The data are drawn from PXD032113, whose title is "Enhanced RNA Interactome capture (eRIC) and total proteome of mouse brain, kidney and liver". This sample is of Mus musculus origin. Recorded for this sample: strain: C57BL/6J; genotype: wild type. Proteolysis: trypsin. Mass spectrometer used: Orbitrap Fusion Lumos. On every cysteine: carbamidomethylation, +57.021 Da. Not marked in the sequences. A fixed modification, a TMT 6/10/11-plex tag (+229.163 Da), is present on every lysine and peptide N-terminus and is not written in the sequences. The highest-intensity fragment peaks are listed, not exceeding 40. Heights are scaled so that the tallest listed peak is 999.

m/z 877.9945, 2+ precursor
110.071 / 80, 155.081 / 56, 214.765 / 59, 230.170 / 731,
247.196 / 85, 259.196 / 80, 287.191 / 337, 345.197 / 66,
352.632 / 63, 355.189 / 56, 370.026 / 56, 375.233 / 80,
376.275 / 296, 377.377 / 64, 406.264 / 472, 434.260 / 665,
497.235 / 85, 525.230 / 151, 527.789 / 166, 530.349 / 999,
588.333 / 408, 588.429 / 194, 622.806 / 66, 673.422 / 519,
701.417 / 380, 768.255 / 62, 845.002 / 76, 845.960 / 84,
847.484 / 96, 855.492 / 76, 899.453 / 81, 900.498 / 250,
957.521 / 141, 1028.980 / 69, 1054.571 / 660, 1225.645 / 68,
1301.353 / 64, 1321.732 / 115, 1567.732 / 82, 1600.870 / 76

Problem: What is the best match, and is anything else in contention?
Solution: GFPGLPGPSGEPGK
Confidence in the match: 0.99
Alternative assignments: none found

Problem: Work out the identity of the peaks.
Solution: {"530.349": "y3", "230.170": "intact tag", "434.260": "b2", "1054.571": "y9", "673.422": "a5", "406.264": "a2", "588.333": "b4", "701.417": "b5", "287.191": "b1", "376.275": "y1", "900.498": "y7", "527.789": "y9^2+", "525.230": "PGPSGE internal", "957.521": "y8", "1321.732": "y12", "259.196": "a1", "855.492": "b7", "1225.645": "b11", "155.081": "PG internal"}

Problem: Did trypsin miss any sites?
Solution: No site was missed.

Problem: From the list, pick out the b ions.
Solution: b1, b2, b4, b5, b7 and b11.

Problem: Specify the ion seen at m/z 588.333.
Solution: m/z 588.333 is assigned as b4, that is, the first 4 residues (GFPG), charge 1+.